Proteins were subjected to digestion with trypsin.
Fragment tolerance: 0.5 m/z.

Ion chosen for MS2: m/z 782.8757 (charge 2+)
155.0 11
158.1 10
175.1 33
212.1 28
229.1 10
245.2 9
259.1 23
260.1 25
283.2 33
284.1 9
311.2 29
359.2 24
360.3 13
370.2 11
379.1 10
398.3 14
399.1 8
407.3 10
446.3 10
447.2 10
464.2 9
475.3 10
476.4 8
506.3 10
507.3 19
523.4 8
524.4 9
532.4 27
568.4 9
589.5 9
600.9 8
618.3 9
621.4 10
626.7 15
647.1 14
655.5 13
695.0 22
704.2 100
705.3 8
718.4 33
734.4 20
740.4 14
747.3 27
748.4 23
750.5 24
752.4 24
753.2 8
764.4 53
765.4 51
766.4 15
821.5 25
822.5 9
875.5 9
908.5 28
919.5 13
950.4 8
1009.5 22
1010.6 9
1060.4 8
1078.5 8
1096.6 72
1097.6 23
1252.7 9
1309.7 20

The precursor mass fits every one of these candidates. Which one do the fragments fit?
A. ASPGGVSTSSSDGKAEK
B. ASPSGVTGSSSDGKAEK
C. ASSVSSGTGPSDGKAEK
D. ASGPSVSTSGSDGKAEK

Which one? A, ASPGGVSTSSSDGKAEK. Matches (b and y ions) = 15 for A, 10 for B, 7 for C and 8 for D.

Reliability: 99%
Ion assignments: 370.2 = b5+ | 475.3 = y4+ | 532.4 = y5+ | 655.5 = y14++ | 704.2 = y15++ | 734.4 = y7+ | 821.5 = y8+ | 822.5 = y8+ isotope | 908.5 = y9+ | 1009.5 = y10+ | 1010.6 = y10+ isotope | 1096.6 = y11+ | 1097.6 = y11+ isotope | 1252.7 = y13+ | 1309.7 = y14+